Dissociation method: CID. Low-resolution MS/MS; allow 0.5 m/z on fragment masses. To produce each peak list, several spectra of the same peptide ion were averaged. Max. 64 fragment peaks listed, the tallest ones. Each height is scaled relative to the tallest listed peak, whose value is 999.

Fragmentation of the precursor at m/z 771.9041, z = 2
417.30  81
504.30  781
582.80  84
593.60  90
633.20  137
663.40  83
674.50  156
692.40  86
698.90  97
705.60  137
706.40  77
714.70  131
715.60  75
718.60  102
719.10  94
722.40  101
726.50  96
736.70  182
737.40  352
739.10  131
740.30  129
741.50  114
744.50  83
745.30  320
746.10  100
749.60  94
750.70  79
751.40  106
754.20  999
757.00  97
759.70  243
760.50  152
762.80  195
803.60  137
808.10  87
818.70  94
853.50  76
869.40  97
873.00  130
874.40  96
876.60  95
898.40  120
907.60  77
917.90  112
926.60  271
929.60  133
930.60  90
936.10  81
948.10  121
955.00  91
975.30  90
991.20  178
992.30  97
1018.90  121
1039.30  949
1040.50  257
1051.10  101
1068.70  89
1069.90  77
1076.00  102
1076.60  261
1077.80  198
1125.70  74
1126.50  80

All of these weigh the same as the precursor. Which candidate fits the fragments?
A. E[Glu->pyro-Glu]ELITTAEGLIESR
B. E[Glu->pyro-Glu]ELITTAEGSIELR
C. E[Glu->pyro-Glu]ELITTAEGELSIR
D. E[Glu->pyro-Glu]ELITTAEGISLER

D
The b and y ion matches total 10 for A, 10 for B, 8 for C and 12 for D.

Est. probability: 99%
What each peak is:
y3: 417.30
y4: 504.30
y6: 674.50
b7-H2O: 722.40
parent-H2O++: 762.80
y7: 803.60
b8: 869.40
y8: 874.40
b9: 926.60
b10: 1039.30
b10 M+1: 1040.50
y10: 1076.60
b11: 1126.50